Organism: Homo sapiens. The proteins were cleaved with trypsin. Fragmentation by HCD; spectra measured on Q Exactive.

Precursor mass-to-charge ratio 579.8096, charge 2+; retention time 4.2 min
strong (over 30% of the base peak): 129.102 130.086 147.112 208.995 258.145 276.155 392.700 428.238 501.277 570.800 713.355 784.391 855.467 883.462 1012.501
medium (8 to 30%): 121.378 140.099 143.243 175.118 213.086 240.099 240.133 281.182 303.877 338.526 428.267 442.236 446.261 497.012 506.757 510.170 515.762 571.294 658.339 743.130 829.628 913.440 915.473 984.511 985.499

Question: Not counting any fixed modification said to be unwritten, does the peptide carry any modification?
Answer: No, none to report.

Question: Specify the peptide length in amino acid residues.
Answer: Peptide length = 10 residues.

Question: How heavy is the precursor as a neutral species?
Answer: 1157.605 Da, where the mass equals 2 times (m/z − 1.00728).

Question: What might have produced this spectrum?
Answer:
* SRKEPDAVEK (firm)

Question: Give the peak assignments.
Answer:
| m/z | ion |
|---|---|
| 258.145 | y2-H2O |
| 147.112 | y1 |
| 883.462 | b8 |
| 1012.501 | b9 |
| 713.355 | b6 |
| 129.102 | y1-H2O |
| 855.467 | a8 |
| 276.155 | y2 |
| 130.086 | y1-NH3 |
| 570.800 | prec-H2O^2 |
| 784.391 | b7 |
| 392.700 | b7^2 |
| 501.277 | b4 |
| 446.261 | y4 |
| 984.511 | a9 |
| 442.236 | b8^2 |
| 658.339 | y6 |
| 571.294 | prec-NH3^2 |
| 506.757 | b9^2 |
| 915.473 | y8 |
| 213.086 | int(PD) |

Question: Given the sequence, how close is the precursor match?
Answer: Error in ppm: +0.5 (calculated m/z 579.8093).